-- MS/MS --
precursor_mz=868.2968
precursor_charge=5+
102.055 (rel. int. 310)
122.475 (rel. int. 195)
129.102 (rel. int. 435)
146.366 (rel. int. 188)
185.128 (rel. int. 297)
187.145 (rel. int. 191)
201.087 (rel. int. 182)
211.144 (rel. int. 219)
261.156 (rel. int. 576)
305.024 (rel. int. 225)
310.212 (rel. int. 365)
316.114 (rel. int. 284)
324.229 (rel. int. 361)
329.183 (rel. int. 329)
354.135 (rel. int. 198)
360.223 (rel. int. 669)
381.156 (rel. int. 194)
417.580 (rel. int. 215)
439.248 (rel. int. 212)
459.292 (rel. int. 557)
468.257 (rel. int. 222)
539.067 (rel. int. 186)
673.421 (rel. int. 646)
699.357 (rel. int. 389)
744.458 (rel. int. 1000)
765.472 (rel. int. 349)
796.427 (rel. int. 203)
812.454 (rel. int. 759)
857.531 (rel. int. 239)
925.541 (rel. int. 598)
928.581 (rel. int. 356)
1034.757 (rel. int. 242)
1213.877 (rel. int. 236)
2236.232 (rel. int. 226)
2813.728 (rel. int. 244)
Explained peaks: 744.458 is y7 | 812.454 is b7 | 360.223 is y3 | 673.421 is y6 | 925.541 is b8 | 261.156 is y2 | 459.292 is y4 | 129.102 is y1-H2O | 699.357 is b6 | 310.212 is int(LPV) | 324.229 is int(ILP) | 928.581 is y9 | 329.183 is b3 | 102.055 is immonium E | 185.128 is int(IA) | 316.114 is int(AED) | 857.531 is y8 | 211.144 is int(LP) | 439.248 is int(PVLE) | 187.145 is a2 | 201.087 is int(AE)
ID: ITNIQEILPVLEQVVQQGKPLLLIAEDVEGEALATLVVNK
Match probability: 90%
Monoisotopic mass: 4336.4509 Da; Mass error: -0.8 ppm; Bonds covered: 11 of 39; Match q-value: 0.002; Order not shown by the fragments: I1-N3, I4-E6, P9-E31, T35-L36, N39-K40

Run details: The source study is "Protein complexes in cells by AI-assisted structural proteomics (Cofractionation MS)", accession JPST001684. The biological material was derived from Bacillus subtilis subsp. subtilis str. 168. Sample conditions: strain: 168. Cleavage enzyme: trypsin. These spectra were measured on Q Exactive.